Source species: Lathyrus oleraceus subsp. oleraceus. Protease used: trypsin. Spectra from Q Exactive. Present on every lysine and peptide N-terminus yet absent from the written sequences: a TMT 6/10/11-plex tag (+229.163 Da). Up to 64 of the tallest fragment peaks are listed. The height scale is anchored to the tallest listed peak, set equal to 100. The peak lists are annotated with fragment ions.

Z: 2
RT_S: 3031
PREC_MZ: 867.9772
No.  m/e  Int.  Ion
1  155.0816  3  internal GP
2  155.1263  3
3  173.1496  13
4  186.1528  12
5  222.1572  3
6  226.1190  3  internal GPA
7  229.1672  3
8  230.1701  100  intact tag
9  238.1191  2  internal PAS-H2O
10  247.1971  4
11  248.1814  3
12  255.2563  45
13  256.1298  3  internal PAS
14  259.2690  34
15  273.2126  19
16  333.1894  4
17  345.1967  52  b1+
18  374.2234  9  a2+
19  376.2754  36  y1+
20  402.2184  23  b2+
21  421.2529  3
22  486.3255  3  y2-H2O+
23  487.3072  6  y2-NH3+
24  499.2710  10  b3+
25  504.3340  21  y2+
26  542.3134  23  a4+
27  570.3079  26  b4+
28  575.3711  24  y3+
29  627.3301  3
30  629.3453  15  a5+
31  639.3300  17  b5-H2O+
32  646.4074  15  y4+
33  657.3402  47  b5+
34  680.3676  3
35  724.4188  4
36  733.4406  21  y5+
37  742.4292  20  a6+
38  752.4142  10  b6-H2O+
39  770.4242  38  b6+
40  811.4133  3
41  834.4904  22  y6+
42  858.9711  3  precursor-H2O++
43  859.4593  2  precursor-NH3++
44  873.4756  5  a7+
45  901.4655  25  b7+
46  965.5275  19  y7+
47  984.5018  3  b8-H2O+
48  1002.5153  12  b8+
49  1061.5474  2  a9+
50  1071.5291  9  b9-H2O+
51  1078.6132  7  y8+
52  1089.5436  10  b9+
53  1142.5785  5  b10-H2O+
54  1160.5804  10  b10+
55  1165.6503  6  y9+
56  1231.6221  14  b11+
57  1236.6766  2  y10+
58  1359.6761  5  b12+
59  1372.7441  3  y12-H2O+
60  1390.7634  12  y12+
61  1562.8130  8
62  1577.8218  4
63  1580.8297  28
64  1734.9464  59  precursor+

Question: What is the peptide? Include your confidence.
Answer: DGPASLMTSAAQK
Posterior probability: 99%